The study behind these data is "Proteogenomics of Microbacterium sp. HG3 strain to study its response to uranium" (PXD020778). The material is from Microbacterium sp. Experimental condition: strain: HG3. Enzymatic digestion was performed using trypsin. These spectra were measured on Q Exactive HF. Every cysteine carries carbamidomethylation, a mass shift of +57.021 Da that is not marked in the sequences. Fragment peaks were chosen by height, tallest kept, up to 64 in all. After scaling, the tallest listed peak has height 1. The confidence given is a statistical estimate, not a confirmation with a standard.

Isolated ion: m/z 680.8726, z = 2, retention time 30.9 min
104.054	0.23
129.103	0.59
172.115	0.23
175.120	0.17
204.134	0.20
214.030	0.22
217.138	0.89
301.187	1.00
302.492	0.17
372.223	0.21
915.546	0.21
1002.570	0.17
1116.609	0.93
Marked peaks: 175.120 y1; 915.546 y9; 1002.570 y10; 1116.609 y11; 217.138 a2; 104.054 imm M
Rank 1: MINSGALNGLSKR (confidence 90%)
Chemical formula: C56H101N19O18S | Mass error: +1.0 ppm | Intensity explained: 50% | Bond coverage: 4 of 12 | Protein match: Leucine--tRNA ligase (leuS, A0A4Y4B777) | Location: 428-440 | Measured neutral mass: 1359.731 Da